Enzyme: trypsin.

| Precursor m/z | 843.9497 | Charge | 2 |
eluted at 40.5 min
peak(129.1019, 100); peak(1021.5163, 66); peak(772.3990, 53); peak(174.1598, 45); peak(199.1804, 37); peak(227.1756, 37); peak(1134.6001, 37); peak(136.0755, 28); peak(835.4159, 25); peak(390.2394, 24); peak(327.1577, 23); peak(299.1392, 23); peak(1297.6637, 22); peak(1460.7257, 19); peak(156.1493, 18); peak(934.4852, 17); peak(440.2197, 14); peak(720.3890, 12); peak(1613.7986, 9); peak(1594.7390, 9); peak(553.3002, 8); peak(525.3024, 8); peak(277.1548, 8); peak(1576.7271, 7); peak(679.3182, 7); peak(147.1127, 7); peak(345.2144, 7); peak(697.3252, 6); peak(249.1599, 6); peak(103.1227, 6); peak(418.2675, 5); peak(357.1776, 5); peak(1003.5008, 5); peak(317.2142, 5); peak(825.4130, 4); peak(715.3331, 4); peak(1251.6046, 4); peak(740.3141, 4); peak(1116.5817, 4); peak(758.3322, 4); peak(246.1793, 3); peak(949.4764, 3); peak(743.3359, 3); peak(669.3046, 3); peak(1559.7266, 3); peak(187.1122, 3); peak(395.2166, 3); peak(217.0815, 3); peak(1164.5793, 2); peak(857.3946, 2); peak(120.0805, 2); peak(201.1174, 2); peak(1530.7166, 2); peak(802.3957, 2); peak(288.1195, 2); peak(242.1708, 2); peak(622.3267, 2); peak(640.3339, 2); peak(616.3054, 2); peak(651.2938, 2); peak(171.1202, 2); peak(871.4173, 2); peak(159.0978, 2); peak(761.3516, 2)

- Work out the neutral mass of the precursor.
  1685.885 Da, i.e. (m/z − 1.00728) × 2.

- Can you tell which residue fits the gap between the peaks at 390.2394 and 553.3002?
  The match is tyrosine (Y): gap 163.0608, residue mass 163.0633.

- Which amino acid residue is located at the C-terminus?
  That is lysine (K).

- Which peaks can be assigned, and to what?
  - y1, 147.11
- y2, 246.18
- y4, 418.27
- y7, 720.39
- y8, 835.42
- y9, 934.49
- y10, 1021.52
- y11, 1134.60
- y12, 1297.66
- y13, 1460.73
- b2, 227.18
- b3, 390.24
- b4, 553.30
- y1-H2O, 129.10
- y10-H2O, 1003.50
- y11-H2O, 1116.58
- y12-H2O(2+), 640.33
- a2, 199.18
- internal-IY-CO, 249.16
- internal-IY, 277.15
- internal-IYY, 440.22
- Imm-Y, 136.08

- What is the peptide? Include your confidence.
  IIYYLSVDNSTTAVK
Match confidence: very high

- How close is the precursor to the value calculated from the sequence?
  That is an error of -1.6 ppm, since the calculated m/z is 843.9511.

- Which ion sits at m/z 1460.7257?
  The ion y13 gives the peak at m/z 1460.7257; it corresponds to the last 13 residues (YYLSVDNSTTAVK), charge 1+.

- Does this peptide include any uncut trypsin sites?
  No missed cleavages.